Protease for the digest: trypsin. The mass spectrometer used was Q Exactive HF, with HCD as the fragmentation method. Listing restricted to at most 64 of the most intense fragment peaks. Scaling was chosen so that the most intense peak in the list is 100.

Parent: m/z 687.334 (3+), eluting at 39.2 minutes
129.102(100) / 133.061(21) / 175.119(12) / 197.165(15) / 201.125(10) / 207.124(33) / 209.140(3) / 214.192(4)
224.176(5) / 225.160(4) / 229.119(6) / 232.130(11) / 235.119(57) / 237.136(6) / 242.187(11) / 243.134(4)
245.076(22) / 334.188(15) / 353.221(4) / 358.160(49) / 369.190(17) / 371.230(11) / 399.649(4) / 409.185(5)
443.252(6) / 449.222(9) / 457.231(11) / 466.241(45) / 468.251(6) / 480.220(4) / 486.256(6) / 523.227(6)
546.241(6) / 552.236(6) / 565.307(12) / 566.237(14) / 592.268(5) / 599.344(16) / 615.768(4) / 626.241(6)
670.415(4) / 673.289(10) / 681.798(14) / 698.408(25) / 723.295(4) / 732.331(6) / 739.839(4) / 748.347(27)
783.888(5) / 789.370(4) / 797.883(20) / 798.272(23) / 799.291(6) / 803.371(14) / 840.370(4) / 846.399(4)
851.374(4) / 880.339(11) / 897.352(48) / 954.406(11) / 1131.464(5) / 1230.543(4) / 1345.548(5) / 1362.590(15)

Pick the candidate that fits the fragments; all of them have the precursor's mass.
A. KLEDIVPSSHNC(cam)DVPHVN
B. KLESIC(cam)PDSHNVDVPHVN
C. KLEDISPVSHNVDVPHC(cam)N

Best fit: A

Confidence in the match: 99%
Matched peaks:
- y1, 133.06
- internal-DI-CO, 201.13
- internal-HV-CO, 209.14
- a2, 214.19
- b2-H2O, 224.18
- b2-NH3, 225.16
- internal-DI, 229.12
- y2, 232.13
- b4-NH3^2, 235.12
- internal-HV, 237.14
- b2, 242.19
- internal-LE, 243.13
- internal-ED, 245.08
- internal-VPH, 334.19
- b3-H2O, 353.22
- internal-LED, 358.16
- y3, 369.19
- b3, 371.23
- internal-PSSH, 409.19
- internal-EDIV, 457.23
- y4, 466.24
- b4-H2O, 468.25
- b4, 486.26
- internal-PSSHN, 523.23
- y9^2, 546.24
- y5, 565.31
- b5, 599.34
- a6, 670.42
- y12-NH3^2, 673.29
- y12^2, 681.80
- b6, 698.41
- b13-NH3^2, 739.84
- b13^2, 748.35
- b14-NH3^2, 789.37
- b14^2, 797.88
- y7, 840.37
- b15^2, 846.40
- y8, 954.41
- y12-NH3, 1345.55
- y12, 1362.59